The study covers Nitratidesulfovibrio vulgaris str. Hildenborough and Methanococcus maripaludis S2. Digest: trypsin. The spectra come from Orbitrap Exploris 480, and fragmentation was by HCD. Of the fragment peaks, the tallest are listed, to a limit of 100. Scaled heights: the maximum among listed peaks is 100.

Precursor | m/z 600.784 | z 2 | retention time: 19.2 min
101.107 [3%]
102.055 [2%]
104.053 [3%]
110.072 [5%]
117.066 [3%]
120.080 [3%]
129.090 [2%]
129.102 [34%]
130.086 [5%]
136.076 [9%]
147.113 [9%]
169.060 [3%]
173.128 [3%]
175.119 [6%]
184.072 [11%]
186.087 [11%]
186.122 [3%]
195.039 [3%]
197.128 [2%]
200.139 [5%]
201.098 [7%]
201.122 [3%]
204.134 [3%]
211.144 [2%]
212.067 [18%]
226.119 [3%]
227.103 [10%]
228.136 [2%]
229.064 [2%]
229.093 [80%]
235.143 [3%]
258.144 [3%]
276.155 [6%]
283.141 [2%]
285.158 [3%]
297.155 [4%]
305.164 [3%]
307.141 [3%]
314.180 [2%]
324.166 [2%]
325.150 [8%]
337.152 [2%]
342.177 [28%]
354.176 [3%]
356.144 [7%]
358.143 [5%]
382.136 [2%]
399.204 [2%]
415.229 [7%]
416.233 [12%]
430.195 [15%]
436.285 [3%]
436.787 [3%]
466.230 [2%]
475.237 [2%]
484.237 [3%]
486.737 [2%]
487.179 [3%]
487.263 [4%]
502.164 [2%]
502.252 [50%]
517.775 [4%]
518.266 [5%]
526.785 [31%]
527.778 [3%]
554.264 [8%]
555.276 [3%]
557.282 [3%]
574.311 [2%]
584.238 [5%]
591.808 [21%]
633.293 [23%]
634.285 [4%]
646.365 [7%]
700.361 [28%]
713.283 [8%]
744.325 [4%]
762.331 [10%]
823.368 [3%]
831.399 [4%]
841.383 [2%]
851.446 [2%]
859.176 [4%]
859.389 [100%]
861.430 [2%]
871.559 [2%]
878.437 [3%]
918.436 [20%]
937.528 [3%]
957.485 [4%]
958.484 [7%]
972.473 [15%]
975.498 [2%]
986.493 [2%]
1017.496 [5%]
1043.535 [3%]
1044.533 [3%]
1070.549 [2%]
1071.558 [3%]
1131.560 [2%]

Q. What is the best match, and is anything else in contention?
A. NNLPEMPEEK
Match confidence: 99%

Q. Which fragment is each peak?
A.
147.11 → y1+
276.16 → y2+
502.25 → y4+
633.29 → y5+
762.33 → y6+
859.39 → y7+
430.20 → y7++
972.47 → y8+
486.74 → y8++
229.09 → b2+
342.18 → b3+
129.10 → y1-H2O+
130.09 → y1-NH3+
258.14 → y2-H2O+
484.24 → y4-H2O+
744.33 → y6-H2O+
841.38 → y7-H2O+
212.07 → b2-NH3+
324.17 → b3-H2O+
325.15 → b3-NH3+
201.10 → a2+
314.18 → a3+
200.14 → NL-CO internal
211.14 → LP internal
227.10 → PE internal
228.14 → NL internal
356.14 → PEE internal
358.14 → PEM internal
584.24 → PEMPE internal
713.28 → PEMPEE internal
101.11 → imm K
102.06 → imm E
104.05 → imm M

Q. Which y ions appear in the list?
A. y1, y2, y4, y5, y6, y7 and y8.